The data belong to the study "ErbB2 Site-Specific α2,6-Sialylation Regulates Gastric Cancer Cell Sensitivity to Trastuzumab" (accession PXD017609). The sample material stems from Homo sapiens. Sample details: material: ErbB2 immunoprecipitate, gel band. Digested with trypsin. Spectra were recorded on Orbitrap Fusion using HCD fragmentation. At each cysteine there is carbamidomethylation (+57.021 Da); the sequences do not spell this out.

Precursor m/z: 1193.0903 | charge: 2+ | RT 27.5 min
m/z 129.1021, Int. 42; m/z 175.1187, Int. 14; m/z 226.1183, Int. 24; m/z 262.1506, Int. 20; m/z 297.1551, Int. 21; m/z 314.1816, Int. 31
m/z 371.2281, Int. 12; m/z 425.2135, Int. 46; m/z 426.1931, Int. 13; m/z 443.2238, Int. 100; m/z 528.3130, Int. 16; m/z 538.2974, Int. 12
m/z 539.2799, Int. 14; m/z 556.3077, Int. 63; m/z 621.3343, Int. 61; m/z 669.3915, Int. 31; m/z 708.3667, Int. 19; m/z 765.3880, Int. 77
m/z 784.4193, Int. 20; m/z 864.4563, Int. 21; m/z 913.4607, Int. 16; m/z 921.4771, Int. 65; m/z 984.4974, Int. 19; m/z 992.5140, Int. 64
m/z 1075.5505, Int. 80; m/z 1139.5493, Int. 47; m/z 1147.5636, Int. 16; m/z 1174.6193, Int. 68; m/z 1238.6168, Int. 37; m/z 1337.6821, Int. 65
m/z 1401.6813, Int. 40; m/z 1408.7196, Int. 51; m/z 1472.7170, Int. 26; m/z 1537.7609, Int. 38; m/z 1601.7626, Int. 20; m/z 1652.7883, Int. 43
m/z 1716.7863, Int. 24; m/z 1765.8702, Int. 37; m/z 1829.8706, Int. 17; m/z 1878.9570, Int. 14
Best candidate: ANKEILDEAYVM(ox)AGVGSPYVSR [very high]
Elemental formula: C104H165N27O35S
Precursor error: -0.9 ppm
Cleavages seen: 17 of 21
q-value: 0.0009
Source protein: Receptor tyrosine-protein kinase erbB-2 (ERBB2, P04626)
Position in protein: 763-784
Taxon: Homo sapiens
Precursor neutral mass: 2384.166 Da
Annotated peaks: b4 at 443.2238 | y11-64 at 1075.5505 | y7 at 765.3880 | y12-64 at 1174.6193 | y13-64 at 1337.6821 | y9 at 921.4771 | y10 at 992.5140 | b5 at 556.3077 | y5 at 621.3343 | y14-64 at 1408.7196 | y11 at 1139.5493 | b4-18 at 425.2135 | y16-64 at 1652.7883 | y13 at 1401.6813 | y15-64 at 1537.7609 | y17-64 at 1765.8702 | y12 at 1238.6168 | b3 at 314.1816 | b6 at 669.3915 | y14 at 1472.7170 | y16 at 1716.7863 | y8 at 864.4563 | b3-17 at 297.1551 | b7 at 784.4193 | y15 at 1601.7626 | y2 at 262.1506 | y6 at 708.3667 | b9 at 984.4974 | y17 at 1829.8706 | a5 at 528.3130 | b10 at 1147.5636 | b8 at 913.4607 | b5-17 at 539.2799 | y18-64 at 1878.9570 | y1 at 175.1187 | b4-17 at 426.1931 | internal-KEI at 371.2281 | b5-18 at 538.2974